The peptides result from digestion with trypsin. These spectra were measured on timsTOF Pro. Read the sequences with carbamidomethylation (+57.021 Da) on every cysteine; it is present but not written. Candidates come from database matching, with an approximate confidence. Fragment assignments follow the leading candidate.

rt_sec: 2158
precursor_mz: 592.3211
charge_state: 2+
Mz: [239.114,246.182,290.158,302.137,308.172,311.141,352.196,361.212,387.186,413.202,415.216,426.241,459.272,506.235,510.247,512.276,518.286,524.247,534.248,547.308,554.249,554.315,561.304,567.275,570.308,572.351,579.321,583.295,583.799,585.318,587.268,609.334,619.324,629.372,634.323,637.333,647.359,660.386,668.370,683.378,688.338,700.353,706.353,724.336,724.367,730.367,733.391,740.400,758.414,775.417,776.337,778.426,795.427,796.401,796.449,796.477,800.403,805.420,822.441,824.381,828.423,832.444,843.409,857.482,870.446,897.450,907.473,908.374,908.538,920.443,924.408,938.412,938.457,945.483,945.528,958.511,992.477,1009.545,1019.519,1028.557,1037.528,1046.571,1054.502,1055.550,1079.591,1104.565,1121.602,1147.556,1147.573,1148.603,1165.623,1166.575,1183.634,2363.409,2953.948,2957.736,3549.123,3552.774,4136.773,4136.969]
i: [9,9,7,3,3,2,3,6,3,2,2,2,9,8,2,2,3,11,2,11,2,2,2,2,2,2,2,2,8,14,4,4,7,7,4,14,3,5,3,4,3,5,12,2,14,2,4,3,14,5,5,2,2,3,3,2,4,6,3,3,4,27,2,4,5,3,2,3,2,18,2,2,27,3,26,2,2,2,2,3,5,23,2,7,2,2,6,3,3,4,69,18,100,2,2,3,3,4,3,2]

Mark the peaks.
prec = 1183.63 | b9 = 938.46 | y8 = 832.44 | y9 = 945.53 | y10 = 1046.57 | b9-H2O = 920.44 | b6 = 637.33 | b7 = 724.37 | b7-H2O = 706.35 | b5 = 524.25 | y5 = 547.31 | y2 = 246.18 | b2 = 239.11 | prec-NH3++ = 583.80 | b5-H2O = 506.24 | b6-H2O = 619.32 | b8-H2O = 805.42 | y3 = 361.21 | b10 = 1037.53 | y6 = 660.39 | y7 = 775.42 | a6 = 609.33 | b3 = 352.20 | int(TIGD) = 387.19 | y10-H2O = 1028.56 | int(SVD) = 302.14 | b10-H2O = 1019.52 | int(DISV) = 415.22

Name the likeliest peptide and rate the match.
HTIGDISVDVK (99%)

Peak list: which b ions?
b2, b3, b5, b6, b7, b9 and b10.

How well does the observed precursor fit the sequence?
The calculated value is m/z 592.3195, and the resulting error is +2.7 ppm.